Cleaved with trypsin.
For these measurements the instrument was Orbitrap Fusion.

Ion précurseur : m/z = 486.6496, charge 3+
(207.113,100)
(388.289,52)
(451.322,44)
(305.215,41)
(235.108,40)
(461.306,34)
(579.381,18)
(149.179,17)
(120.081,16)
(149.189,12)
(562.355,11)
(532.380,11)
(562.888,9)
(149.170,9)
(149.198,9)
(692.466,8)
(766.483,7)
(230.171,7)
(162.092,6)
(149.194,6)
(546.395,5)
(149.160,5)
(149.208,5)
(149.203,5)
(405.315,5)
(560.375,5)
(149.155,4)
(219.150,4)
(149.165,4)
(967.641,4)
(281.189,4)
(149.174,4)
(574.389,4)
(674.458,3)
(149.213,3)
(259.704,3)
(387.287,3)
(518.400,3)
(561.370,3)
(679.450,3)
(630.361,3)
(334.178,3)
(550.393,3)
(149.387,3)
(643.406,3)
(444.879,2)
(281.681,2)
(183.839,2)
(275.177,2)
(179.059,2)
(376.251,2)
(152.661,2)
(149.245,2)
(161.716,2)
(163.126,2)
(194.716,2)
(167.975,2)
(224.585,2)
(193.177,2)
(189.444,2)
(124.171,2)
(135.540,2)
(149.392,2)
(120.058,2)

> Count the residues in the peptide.
It has 7 residues.

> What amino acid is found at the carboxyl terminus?
That is lysine (K).

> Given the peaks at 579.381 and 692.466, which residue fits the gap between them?
Here the gap is 113.085, a match for leucine or isoleucine (L/I) with its residue mass of 113.084.

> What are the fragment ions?
  451.322 y1
  579.381 y2
  692.466 y3
  562.888 y4++
  235.108 b2
  334.178 b3
  766.483 b4
  561.370 y2-H2O
  562.355 y2-NH3
  281.681 y2-NH3++
  674.458 y3-H2O
  207.113 a2
  518.400 int. K(+304.21)L-CO
  532.380 int. VK(+304.21)
  546.395 int. K(+304.21)L
  679.450 int. FVK(+304.21)
  120.081 F immonium
  305.215 whole tag

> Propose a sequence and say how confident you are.
SFVK(+304.21)LQK(+304.21)
Chance of being right: 98%
Other candidates: nothing close

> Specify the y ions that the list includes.
y1, y2, y3 and y4.

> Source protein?
1-phosphatidylinositol 4,5-bisphosphate phosphodiesterase beta-1 (Plcb1, Q9Z1B3), residues 918 to 924 (not unique: other genes encoding it, 1).

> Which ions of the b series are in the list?
b2, b3 and b4.